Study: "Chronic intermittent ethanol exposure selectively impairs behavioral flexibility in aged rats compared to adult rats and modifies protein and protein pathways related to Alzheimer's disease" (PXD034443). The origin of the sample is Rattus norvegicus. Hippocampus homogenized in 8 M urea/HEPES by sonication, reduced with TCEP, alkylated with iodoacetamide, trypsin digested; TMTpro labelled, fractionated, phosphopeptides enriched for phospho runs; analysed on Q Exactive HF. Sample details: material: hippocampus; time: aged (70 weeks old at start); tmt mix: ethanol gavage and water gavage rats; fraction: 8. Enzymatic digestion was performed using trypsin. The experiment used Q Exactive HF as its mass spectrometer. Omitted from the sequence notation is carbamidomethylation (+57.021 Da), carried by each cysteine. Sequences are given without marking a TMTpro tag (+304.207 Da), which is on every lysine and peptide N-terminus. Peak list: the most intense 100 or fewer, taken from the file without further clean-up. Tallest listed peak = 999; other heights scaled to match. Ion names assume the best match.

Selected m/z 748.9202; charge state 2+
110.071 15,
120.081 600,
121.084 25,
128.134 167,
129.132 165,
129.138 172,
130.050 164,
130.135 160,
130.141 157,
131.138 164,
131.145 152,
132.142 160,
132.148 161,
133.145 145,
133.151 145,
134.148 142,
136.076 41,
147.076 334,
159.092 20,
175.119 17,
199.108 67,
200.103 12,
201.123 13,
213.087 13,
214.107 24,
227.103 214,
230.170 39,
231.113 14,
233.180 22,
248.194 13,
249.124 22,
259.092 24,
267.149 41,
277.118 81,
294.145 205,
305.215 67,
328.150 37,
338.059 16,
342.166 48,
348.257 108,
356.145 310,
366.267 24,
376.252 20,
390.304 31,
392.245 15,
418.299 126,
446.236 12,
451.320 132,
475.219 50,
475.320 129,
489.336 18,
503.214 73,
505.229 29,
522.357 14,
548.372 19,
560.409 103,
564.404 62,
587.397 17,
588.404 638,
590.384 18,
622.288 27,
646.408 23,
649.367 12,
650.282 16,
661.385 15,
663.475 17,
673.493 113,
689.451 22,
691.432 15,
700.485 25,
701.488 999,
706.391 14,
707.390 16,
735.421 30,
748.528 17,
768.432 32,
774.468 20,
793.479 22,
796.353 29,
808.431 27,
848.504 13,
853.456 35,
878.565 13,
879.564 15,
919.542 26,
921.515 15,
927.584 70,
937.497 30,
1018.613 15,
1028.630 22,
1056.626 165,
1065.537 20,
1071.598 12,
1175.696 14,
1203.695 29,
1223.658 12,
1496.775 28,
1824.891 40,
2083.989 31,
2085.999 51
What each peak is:
mz,ion
147.076,y1 +Q
294.145,y2 +F
796.353,y6
418.299,b1 +L
475.320,b2 +G
588.404,b3 +L
701.488,b4 +I
927.584,b6 +PE
1056.626,b7 +E
1203.695,b8 +F
277.118,y2-17
390.304,a1
560.409,a3
673.493,a4
1028.630,a7
1175.696,a8
199.108,internal-PE-28
227.103,internal-PE
259.092,internal-EE
356.145,internal-PEE
503.214,internal-PEEF
650.282,internal-PEEFF
120.081,imm. F
305.215,whole tag
128.134,tag reporter
129.132,tag reporter
129.138,tag reporter
130.135,tag reporter
130.141,tag reporter
131.138,tag reporter
131.145,tag reporter
132.142,tag reporter
132.148,tag reporter
133.145,tag reporter
133.151,tag reporter
134.148,tag reporter
121.084,imm. F M+1
Call: LGLIPEEFFQ (secure)
Elemental formula: C66[13C]7H110N12[15N]2O19
Theoretical neutral mass: 1495.8247 Da
Bond coverage: 8 of 9
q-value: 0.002
Source protein: ATP synthase peripheral stalk subunit b, mitochondrial (Atp5pb, P19511)
Residues: 56-65
Neutral mass: 1495.826 Da